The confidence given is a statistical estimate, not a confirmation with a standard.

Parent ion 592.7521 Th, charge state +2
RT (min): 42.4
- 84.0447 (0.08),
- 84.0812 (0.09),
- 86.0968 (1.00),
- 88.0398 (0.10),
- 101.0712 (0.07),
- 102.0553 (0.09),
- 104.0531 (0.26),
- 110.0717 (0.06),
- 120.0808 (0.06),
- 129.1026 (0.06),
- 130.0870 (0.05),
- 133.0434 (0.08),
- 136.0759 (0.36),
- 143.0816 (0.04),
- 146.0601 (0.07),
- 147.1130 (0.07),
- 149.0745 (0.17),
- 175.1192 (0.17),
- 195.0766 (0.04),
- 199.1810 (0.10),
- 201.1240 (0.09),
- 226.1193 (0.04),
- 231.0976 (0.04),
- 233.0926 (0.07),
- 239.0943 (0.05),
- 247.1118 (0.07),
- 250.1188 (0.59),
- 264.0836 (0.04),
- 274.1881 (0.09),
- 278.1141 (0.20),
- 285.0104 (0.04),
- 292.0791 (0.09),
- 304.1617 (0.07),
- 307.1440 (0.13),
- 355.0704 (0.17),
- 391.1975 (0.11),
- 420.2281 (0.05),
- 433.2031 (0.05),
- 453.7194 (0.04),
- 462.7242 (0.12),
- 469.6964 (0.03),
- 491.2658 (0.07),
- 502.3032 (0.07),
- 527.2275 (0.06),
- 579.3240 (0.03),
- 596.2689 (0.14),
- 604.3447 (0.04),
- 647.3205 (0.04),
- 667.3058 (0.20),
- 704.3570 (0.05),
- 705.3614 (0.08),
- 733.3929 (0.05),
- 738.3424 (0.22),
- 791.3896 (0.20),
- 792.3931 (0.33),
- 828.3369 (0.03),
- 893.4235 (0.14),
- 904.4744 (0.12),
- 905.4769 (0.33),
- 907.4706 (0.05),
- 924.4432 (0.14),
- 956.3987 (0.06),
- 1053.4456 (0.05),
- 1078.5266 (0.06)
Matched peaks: 86.0968: immonium L/I, 104.0531: immonium M, 893.4235: y7, 307.1440: y2, 102.0553: immonium E, 292.0791: b2, 84.0812: immonium K-NH3, 84.0447: immonium E-H2O, 133.0434: immonium C(cam), 491.2658: y4, 147.1130: y1, 129.1026: y1-H2O, 527.2275: y8 2+, 130.0870: y1-NH3, 420.2281: y3, 1053.4456: y8, 733.3929: y6, 604.3447: y5, 264.0836: a2
First choice: MC[+57.0215]C[+57.0215]ELALC[+57.0215]K - near certain
Modified residues: carbamidomethylation on C2, carbamidomethylation on C3 and carbamidomethylation on C8
Elemental formula: C46H81N13O15S4
Monoisotopic mass: 1183.4858 Da
Bond coverage: 8 of 8
Protein match: Ras/Rap GTPase-activating protein SynGAP (Syngap1, F6SEU4)
Measured neutral mass: 1183.490 Da
Stretches of unproven order: none

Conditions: Sample origin: Mus musculus. Whole mouse brain lysed in SDC, reduced/alkylated, trypsin digested, HLB-SPE cleanup; Easy-nLC 1000 with 7 cm C18-AQ column, 12 or 120 min gradients, Q Exactive positive mode, top-15 DDA HCD. The sample: material: brain tryptic digest; dose: 100 ng peptide injected. Protein digestion was performed with trypsin. Acquisition details: instrument Q Exactive, fragmentation HCD.